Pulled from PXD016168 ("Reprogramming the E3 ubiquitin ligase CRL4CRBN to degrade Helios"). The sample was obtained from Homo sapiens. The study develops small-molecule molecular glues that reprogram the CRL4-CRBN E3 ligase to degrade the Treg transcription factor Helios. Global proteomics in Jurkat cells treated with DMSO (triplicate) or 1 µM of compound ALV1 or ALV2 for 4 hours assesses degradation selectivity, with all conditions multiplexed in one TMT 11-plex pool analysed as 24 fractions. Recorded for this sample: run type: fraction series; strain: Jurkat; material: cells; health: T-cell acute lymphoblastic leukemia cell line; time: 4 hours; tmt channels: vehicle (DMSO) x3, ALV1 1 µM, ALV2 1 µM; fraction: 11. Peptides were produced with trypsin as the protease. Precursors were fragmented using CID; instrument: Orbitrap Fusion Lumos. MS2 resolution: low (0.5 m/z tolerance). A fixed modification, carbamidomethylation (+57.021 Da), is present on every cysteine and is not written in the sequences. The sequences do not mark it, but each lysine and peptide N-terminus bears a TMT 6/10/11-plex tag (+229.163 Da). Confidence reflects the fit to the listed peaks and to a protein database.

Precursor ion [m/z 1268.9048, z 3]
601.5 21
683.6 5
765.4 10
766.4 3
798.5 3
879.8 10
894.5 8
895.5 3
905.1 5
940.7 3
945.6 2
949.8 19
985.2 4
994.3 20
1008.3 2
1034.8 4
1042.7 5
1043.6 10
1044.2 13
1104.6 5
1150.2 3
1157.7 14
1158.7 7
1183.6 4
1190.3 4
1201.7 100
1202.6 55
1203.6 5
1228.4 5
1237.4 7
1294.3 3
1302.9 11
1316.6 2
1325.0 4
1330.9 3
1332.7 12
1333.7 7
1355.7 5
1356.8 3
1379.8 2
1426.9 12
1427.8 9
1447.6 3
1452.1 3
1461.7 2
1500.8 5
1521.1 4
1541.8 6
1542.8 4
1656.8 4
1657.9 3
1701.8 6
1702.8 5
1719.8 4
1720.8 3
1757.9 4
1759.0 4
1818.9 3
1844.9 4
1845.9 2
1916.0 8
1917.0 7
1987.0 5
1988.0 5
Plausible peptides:
* LGLGIDEDDPTADDTSAAVT[Formyl]EEMPPLEGDDDTSR - 0.85
Elemental formula: C153[13C]4H247N38[15N]O68S
Calculated mass: 3803.6894 Da
Precursor error: +0.8 ppm
Explained intensity: 86%
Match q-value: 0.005
Measured neutral mass: 3803.693 Da
Residues the ladder does not order: L1-I5, E7-D8, P10-T11, T20-E21, P25-L26, G28-R34
Peaks accounted for:
- 765.4: y7
- 894.5: y8
- 1104.6: y10
- 1201.7: y11
- 601.5: y11^2
- 1332.7: y12
- 1461.7: y13
- 1719.8: y15
- 1818.9: y16
- 945.6: y17^2
- 1190.3: y22^2
- 683.6: b5
- 798.5: b6
- 1042.7: b8
- 1157.7: b9
- 1355.7: b11
- 1426.9: b12
- 1541.8: b13
- 1656.8: b14
- 1757.9: b15
- 879.8: b15^2
- 1844.9: b16
- 1916.0: b17
- 1987.0: b18
- 994.3: b18^2
- 1043.6: b19^2
- 1237.4: b22^2
- 1302.9: b23^2
- 1183.6: y11-H2O
- 1701.8: y15-H2O
- 949.8: b17-H2O^2
- 985.2: b18-H2O^2
- 766.4: y7 isotope
- 895.5: y8 isotope
- 1158.7: b9 isotope
- 1202.6: y11 isotope
- 1333.7: y12 isotope
- 1356.8: b11 isotope
- 1427.8: b12 isotope
- 1542.8: b13 isotope
- 1657.9: b14 isotope
- 1720.8: y15 isotope
- 1759.0: b15 isotope
- 1845.9: b16 isotope
- 1917.0: b17 isotope
- 1988.0: b18 isotope